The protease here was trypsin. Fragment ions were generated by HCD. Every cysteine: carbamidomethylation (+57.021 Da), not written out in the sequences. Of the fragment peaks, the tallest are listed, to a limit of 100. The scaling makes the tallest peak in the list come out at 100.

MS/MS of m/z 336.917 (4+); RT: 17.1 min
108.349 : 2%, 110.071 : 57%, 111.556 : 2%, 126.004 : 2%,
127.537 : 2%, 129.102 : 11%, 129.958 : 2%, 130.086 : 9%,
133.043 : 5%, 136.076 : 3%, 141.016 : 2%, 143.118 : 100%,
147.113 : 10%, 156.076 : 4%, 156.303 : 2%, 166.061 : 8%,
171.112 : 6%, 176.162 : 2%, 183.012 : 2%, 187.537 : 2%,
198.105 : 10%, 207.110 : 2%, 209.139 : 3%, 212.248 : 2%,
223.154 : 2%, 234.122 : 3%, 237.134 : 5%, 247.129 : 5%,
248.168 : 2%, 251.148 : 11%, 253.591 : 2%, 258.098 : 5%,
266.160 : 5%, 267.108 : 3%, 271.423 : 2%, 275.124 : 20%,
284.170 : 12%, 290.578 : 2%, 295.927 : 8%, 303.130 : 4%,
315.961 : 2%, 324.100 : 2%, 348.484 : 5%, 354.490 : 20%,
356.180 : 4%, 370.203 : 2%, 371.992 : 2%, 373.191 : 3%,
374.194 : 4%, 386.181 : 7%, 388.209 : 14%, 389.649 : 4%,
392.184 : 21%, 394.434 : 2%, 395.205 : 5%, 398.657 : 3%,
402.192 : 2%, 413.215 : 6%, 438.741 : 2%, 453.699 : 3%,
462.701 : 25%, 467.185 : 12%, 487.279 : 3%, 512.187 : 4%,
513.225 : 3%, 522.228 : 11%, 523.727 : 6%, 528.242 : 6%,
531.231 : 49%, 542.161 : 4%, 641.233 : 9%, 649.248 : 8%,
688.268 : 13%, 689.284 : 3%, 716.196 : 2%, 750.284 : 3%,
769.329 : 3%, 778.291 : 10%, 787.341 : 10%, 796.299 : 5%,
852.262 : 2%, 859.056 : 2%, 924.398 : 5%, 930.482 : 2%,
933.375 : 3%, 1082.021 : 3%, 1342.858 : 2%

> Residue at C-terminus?
K = lysine.

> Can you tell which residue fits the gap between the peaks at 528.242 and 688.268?
gap=160.026; residue=cysteine (C) with carbamidomethylation; residue mass=160.031

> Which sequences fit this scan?
GIIHHVCDEHK, very strong

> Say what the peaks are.
immonium H at 110.071; y1-H2O+ at 129.102; y1-NH3+ at 130.086; immonium C(cam) at 133.043; a2+ at 143.118; y1+ at 147.113; b2+ at 171.112; y3-H2O++ at 198.105; y3++ at 207.110; int HV-CO at 209.139; int IH-CO at 223.154; int HV at 237.134; int HH-CO at 247.129; int IH at 251.148; y2-H2O+ at 266.160; int EH at 267.108; int HH at 275.124; y2+ at 284.170; y8+++ at 354.490; int HHV at 374.194; int IHH at 388.209; y9+++ at 392.184; y3-H2O+ at 395.205; y3+ at 413.215; y7-H2O++ at 453.699; y7++ at 462.701; int IHHV at 487.279; int HVCD at 512.187; y8-H2O++ at 522.228; y4+ at 528.242; y8++ at 531.231; int CDEH at 542.161; y5+ at 688.268; y6-H2O+ at 769.329; y6+ at 787.341; y7+ at 924.398